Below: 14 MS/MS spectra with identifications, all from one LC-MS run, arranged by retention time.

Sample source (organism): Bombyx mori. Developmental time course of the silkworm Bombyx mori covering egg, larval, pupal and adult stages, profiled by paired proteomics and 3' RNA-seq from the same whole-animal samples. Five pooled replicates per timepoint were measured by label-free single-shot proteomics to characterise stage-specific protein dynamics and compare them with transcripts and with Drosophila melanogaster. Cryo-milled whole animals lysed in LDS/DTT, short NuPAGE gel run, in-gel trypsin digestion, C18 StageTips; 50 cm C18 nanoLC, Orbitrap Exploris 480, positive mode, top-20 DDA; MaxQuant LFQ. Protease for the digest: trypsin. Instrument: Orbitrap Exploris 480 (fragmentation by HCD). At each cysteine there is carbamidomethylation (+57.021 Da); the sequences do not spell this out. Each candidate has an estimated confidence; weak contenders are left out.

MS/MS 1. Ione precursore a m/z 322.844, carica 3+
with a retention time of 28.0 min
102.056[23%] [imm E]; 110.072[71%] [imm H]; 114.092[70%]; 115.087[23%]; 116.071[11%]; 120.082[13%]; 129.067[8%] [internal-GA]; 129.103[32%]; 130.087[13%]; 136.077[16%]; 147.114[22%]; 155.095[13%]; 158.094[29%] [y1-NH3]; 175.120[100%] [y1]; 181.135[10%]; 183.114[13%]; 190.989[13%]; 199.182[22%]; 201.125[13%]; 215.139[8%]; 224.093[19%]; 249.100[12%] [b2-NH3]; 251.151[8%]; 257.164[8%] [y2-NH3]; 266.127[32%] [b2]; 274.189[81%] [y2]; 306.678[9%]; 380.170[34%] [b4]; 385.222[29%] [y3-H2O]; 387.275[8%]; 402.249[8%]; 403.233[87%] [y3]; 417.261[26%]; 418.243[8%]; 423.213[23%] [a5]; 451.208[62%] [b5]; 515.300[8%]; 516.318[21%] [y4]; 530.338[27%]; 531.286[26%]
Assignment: HQGGALEVR (0.99)
Calculated monoisotopic mass: 965.5043 Da
Taxon: Bombyx mori
Precursor neutral mass: 965.510 Da

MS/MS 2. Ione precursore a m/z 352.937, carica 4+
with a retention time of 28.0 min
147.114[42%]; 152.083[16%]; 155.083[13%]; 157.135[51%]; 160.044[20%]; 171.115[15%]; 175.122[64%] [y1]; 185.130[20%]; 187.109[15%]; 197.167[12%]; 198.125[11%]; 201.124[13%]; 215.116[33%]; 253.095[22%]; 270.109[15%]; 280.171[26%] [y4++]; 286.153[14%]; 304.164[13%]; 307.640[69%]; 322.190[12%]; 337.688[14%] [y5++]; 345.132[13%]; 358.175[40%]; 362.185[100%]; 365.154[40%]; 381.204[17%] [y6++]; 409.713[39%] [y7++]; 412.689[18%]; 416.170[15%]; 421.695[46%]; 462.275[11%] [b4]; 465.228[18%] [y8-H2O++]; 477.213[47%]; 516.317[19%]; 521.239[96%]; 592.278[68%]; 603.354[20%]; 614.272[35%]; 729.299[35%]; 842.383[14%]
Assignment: KIYGEGSDEVRR (0.99)
Calculated monoisotopic mass: 1407.7106 Da
Taxon: Bombyx mori
Precursor neutral mass: 1407.719 Da

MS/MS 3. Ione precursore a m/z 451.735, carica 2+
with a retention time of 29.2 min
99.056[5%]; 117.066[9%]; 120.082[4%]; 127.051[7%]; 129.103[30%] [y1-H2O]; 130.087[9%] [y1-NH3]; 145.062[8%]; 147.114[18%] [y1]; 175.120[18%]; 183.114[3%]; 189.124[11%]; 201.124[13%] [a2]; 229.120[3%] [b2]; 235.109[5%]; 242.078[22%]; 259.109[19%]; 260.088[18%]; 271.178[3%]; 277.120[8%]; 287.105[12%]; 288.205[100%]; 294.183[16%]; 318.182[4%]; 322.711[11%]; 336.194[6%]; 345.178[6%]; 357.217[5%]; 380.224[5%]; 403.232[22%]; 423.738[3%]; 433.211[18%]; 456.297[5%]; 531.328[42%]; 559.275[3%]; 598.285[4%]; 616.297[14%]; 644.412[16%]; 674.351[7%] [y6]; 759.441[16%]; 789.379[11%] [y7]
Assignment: LDNNDALK (0.90)
Calculated monoisotopic mass: 901.4505 Da
Taxon: Bombyx mori
Precursor neutral mass: 901.455 Da
Probably mixed in: GSDIKDIR [z=2] - b2 145.062, y1 175.120, b3 260.088, y2 288.205, y3 403.232, y4 531.328, b6 616.297, y5 644.412, y6 759.441

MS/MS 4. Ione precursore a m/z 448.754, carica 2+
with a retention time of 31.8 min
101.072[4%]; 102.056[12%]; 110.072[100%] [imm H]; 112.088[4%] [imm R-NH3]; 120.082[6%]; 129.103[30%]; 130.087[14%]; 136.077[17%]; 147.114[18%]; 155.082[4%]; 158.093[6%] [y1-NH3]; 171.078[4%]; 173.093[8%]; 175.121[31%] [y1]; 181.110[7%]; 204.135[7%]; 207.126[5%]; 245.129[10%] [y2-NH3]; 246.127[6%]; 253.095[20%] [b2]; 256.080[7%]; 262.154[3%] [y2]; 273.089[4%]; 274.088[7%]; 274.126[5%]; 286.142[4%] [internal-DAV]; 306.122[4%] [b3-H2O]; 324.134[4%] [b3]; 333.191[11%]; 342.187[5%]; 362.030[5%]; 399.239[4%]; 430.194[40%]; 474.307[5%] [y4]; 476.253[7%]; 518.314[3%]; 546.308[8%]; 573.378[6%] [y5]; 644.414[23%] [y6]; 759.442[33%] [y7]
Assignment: HDAVVISR (0.99)
Calculated monoisotopic mass: 895.4876 Da
Taxon: Bombyx mori
Precursor neutral mass: 895.493 Da

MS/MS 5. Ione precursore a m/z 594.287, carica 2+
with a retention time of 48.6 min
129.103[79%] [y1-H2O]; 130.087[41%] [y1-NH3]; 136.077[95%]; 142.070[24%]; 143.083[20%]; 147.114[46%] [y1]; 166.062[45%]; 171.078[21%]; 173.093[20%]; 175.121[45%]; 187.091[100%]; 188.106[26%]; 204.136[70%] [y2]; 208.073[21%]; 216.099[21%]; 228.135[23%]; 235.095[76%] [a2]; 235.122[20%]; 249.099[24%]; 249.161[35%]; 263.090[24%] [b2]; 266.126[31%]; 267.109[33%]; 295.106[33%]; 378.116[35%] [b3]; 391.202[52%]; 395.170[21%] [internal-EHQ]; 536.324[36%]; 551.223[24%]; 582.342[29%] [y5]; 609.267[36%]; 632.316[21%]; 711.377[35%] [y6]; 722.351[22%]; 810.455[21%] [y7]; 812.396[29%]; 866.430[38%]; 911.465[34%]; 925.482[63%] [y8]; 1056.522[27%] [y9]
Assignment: MMDVEHQIGK (0.99)
Calculated monoisotopic mass: 1186.5475 Da
Taxon: Bombyx mori
Precursor neutral mass: 1186.559 Da

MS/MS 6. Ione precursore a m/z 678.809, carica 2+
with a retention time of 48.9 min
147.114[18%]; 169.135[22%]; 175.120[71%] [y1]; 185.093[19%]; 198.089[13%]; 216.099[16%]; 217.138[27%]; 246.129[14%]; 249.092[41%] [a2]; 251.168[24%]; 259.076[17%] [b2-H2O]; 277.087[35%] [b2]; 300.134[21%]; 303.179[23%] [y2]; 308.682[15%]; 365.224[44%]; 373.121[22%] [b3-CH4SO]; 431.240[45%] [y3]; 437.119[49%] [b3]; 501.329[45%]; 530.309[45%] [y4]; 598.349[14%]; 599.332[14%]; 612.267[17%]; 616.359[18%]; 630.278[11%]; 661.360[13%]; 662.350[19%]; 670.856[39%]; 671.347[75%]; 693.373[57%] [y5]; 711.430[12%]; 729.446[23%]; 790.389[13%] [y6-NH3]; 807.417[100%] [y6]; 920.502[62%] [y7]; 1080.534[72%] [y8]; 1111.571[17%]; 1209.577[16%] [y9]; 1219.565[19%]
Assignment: M(ox)ECLNYVQQR (0.99)
Calculated monoisotopic mass: 1355.5962 Da
Taxon: Bombyx mori
Precursor neutral mass: 1355.603 Da

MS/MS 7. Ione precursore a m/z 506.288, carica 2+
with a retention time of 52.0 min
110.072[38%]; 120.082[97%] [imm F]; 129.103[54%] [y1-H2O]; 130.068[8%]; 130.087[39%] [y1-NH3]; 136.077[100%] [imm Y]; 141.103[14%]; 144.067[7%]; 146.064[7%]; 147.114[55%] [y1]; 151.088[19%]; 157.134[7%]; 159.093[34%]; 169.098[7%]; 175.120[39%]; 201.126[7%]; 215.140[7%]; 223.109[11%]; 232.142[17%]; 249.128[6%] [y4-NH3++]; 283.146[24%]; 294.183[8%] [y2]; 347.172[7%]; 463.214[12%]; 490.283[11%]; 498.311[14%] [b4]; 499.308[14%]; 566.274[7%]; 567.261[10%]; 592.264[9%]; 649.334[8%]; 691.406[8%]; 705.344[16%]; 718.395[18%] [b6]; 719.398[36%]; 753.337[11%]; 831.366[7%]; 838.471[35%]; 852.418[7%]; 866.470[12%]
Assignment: RVLEYGFK (0.90)
Calculated monoisotopic mass: 1010.5549 Da
Taxon: Bombyx mori
Precursor neutral mass: 1010.561 Da

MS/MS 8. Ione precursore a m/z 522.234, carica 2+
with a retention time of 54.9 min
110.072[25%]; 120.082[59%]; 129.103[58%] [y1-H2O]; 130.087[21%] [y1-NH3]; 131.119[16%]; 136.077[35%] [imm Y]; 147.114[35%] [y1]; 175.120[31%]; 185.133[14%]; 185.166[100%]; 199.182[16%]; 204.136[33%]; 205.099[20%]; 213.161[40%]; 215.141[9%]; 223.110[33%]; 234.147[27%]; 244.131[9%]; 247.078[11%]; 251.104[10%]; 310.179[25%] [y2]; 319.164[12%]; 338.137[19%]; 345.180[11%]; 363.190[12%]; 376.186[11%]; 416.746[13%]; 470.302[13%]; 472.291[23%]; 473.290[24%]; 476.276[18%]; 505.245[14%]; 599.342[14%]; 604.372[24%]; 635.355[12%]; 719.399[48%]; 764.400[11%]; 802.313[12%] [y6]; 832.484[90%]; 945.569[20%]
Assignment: IQDMMDYK (0.90)
Calculated monoisotopic mass: 1042.4464 Da
Taxon: Bombyx mori
Precursor neutral mass: 1042.453 Da

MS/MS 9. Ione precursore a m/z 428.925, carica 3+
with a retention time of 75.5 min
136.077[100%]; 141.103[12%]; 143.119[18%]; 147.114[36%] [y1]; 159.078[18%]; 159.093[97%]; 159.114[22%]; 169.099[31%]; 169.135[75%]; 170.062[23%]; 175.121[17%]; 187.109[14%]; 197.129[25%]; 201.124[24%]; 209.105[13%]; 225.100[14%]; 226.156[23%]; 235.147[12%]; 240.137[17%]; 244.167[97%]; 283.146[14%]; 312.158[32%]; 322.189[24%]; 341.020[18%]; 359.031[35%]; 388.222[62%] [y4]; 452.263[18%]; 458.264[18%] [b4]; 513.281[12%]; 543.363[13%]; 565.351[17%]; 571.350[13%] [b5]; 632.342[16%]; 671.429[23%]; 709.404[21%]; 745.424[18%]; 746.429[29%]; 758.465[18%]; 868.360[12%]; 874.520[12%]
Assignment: DKTLIVNLPGSK (0.90)
Calculated monoisotopic mass: 1283.7449 Da
Taxon: Bombyx mori
Precursor neutral mass: 1283.753 Da

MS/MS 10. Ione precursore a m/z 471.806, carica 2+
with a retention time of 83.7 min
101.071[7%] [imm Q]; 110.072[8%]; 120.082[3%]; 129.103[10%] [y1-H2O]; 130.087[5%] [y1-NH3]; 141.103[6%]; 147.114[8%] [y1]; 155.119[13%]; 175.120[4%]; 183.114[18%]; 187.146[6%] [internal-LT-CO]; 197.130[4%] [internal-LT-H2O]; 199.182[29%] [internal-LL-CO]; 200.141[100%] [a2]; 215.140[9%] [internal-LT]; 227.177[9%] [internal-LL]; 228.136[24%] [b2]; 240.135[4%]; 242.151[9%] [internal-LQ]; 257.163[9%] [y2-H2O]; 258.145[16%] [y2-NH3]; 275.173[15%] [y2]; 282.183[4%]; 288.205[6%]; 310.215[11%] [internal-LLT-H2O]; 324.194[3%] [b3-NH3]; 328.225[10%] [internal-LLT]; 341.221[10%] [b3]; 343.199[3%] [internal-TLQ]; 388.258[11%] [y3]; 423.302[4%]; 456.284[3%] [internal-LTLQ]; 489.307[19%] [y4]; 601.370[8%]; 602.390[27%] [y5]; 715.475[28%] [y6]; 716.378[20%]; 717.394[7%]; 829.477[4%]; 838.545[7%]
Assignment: NLLLTLQK (0.99)
Calculated monoisotopic mass: 941.5910 Da
Taxon: Bombyx mori
Precursor neutral mass: 941.597 Da

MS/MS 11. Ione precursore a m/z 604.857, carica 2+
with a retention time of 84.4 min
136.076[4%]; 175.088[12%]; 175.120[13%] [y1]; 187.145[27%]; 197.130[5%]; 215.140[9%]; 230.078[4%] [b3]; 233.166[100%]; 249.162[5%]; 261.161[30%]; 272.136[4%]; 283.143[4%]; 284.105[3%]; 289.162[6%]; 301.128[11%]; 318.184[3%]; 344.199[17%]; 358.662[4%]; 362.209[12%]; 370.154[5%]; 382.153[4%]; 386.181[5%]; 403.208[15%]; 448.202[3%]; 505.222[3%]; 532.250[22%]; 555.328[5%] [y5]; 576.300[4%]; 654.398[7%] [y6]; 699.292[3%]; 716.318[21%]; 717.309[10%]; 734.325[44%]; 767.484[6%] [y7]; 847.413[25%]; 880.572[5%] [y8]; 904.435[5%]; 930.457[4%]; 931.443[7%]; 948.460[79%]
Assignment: GDGVILVSPPVR (0.90)
Calculated monoisotopic mass: 1207.6925 Da
Taxon: Bombyx mori
Precursor neutral mass: 1207.699 Da

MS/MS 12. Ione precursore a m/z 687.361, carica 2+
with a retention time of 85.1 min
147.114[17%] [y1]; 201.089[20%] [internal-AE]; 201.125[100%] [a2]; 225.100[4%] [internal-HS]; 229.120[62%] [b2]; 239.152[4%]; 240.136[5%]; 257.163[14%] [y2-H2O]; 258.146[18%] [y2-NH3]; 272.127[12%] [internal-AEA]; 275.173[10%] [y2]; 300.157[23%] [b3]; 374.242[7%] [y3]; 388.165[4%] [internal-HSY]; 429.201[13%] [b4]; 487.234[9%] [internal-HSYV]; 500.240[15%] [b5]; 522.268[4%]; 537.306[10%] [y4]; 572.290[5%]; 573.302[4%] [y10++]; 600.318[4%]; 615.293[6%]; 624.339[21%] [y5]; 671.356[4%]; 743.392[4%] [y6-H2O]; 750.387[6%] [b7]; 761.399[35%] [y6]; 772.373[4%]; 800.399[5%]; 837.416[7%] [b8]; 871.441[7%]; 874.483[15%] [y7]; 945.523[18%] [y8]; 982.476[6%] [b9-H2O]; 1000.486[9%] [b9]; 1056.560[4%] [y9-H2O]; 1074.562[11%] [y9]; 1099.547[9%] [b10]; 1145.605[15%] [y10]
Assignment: DLAEAIHSYVQK (0.99)
Calculated monoisotopic mass: 1372.6987 Da
Precursor neutral mass: 1372.707 Da

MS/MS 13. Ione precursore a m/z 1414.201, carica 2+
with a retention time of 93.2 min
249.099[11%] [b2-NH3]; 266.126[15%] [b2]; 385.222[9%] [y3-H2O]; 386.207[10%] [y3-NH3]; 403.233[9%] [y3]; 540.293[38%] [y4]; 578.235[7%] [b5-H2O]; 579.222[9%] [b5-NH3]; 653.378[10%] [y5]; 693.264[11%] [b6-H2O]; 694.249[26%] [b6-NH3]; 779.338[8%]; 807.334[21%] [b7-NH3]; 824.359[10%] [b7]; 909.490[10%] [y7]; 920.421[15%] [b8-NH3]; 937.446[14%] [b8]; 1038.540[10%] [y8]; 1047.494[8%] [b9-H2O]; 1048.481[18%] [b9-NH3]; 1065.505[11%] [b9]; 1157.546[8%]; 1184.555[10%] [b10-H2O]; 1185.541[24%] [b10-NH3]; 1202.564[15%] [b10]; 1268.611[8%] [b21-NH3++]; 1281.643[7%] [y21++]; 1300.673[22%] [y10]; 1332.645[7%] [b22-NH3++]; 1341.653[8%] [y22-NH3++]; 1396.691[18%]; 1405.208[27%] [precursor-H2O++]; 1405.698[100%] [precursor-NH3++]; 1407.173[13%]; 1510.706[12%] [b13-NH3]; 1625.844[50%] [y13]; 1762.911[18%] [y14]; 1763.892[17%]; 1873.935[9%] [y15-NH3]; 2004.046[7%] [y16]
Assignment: QHSQDDIIQHPLDYVEQQIHQQK (0.99)
Calculated monoisotopic mass: 2826.3685 Da
Precursor neutral mass: 2826.387 Da

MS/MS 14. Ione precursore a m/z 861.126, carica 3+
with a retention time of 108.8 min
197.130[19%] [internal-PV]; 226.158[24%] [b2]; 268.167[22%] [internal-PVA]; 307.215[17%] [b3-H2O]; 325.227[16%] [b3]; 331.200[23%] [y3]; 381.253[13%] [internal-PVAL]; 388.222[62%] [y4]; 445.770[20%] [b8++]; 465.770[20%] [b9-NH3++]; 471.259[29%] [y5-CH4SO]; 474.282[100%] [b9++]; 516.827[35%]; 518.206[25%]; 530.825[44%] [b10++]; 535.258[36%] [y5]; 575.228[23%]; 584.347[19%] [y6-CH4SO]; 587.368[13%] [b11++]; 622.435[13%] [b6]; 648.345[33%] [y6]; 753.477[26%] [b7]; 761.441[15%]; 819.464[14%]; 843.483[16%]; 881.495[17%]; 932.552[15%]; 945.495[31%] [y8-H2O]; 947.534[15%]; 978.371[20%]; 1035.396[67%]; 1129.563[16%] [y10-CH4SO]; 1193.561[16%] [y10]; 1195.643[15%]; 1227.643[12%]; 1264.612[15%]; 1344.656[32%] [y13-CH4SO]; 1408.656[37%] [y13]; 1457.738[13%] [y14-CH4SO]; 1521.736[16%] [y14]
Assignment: KPVALLMHGLLGSADDW(ox)LLM(ox)GPSK (0.99)
Calculated monoisotopic mass: 2580.3444 Da
Taxon: Bombyx mori
Precursor neutral mass: 2580.356 Da